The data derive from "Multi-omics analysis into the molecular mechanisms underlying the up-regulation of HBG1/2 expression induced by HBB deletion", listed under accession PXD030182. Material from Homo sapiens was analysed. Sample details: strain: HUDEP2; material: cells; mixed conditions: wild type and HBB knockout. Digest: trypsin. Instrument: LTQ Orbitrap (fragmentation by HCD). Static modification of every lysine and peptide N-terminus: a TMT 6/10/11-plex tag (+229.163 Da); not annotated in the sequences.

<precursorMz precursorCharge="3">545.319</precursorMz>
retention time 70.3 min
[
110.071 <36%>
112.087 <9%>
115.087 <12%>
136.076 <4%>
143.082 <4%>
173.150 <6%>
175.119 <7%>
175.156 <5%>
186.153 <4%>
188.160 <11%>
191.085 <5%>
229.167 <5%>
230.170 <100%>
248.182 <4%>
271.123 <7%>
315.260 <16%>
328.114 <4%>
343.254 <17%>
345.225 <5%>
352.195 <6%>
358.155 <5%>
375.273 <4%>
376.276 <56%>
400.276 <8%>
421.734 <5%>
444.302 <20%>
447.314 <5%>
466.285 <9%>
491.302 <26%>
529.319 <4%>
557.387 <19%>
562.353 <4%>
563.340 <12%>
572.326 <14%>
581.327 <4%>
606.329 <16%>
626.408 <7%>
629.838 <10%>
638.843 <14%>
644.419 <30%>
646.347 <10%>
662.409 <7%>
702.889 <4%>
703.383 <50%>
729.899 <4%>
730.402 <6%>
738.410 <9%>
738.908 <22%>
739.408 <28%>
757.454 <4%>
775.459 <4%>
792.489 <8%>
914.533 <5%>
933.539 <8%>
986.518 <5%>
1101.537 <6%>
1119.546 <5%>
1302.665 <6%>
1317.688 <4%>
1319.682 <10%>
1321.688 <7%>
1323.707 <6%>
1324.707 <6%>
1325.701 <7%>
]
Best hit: LTLSMRPDDK
Estimated confidence: 0.99
Mods: only the fixed ones; Molecular formula: C65[13C]8H126N16[15N]2O21S; Monoisotopic mass: 1632.9275 Da; Taxon: Homo sapiens
Ions assigned: 230.170: intact tag | 376.276: y1 | 703.383: y4 | 644.419: b4 | 491.302: y2 | 444.302: b2 | 557.387: b3 | 343.254: b1 | 606.329: y3 | 315.260: a1 | 572.326: b8++ | 629.838: b9++ | 646.347: y9++ | 466.285: b6++ | 112.087: imm(R-NH3) | 626.408: b4-H2O | 352.195: y4++ | 914.533: b6-NH3 | 421.734: y5-NH3++ | 328.114: int(PDD) | 757.454: b5-H2O | 775.459: b5